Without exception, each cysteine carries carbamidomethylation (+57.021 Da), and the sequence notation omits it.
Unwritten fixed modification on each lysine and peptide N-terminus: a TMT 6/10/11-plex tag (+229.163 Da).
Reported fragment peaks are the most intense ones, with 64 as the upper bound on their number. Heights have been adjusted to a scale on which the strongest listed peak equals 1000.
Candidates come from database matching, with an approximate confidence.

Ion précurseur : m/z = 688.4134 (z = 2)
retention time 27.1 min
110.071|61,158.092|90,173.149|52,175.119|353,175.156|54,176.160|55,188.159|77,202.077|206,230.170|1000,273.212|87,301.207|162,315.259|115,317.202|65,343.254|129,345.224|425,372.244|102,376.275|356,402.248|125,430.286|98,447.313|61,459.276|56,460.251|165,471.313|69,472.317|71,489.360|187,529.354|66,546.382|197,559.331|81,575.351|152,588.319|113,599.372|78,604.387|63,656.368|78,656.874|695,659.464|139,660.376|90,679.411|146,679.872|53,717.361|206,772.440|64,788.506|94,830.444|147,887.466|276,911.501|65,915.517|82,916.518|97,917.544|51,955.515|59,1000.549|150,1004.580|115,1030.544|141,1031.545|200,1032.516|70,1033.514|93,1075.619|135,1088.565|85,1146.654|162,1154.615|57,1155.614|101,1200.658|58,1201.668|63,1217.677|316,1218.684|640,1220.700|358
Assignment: SLVQDDIK [very high, 99%]
Modifications: only the fixed ones
Formula: C55[13C]8H108N12[15N]2O19
Monoisotopic mass: 1374.8124 Da
Error: -0.1 ppm
Intensity explained: 26%
Bonds covered: 6 of 7
Peptide ends: one end was not made by the enzyme
Order taken from the database: Q4-D5
Fragment annotation: tag ion = 230.170; b1 = 317.202; y1 = 376.275; b2 = 430.286; y2 = 489.360; b3 = 529.354; y3 = 604.387; p-H2O++ = 679.411; b5 = 772.440; y5-NH3 = 830.444; b6 = 887.466; b7 = 1000.549

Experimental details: Origin (species): Chryseobacterium sp. P567. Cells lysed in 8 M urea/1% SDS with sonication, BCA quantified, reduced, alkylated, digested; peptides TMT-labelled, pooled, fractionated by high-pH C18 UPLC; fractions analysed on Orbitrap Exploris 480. The sample: strain: WX1; material: cells; time: 24 h; medium: doxycycline degradation medium. Digestion was done with trypsin. Instrument used: Orbitrap Exploris 480. Fragmentation used: HCD.